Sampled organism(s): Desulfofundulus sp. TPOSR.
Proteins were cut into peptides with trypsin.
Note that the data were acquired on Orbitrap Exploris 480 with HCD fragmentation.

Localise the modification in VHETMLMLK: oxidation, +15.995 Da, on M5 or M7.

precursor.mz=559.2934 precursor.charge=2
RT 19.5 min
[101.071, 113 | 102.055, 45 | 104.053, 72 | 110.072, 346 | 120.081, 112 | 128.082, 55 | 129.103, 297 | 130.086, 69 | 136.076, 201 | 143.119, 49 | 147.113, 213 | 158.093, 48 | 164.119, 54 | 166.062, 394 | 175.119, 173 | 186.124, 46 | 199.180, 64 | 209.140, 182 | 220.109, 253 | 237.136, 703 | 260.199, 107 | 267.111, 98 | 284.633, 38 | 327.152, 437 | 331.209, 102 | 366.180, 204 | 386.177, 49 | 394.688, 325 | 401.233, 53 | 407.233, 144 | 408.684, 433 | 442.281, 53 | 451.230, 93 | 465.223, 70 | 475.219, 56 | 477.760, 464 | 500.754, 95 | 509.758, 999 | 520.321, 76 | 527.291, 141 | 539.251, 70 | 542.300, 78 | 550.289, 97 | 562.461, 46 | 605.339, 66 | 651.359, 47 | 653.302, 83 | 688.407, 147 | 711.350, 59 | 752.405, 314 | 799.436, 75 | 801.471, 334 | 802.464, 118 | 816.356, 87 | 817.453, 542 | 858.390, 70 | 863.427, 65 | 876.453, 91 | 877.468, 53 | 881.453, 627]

Assigned site M7: VHETMLM[+15.9949]LK. Checked against y3 at 407.233, y4 at 520.321 and b6 at 711.350: M7 fits, no fit for M5.

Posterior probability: 99%
Fragment ions: 147.113 -> y1, 260.199 -> y2, 407.233 -> y3, 520.321 -> y4, 651.359 -> y5, 752.405 -> y6, 881.453 -> y7, 509.758 -> y8^2, 237.136 -> b2, 366.180 -> b3, 711.350 -> b6, 858.390 -> b7, 129.103 -> y1-18, 130.086 -> y1-17, 688.407 -> y6-64, 817.453 -> y7-64, 863.427 -> y7-18, 477.760 -> y8-64^2, 500.754 -> y8-18^2, 209.140 -> a2, 527.291 -> parent-64^2, 550.289 -> parent-18^2, 267.111 -> int HE, 102.055 -> Imm-E, 104.053 -> Imm-M, 110.072 -> Imm-H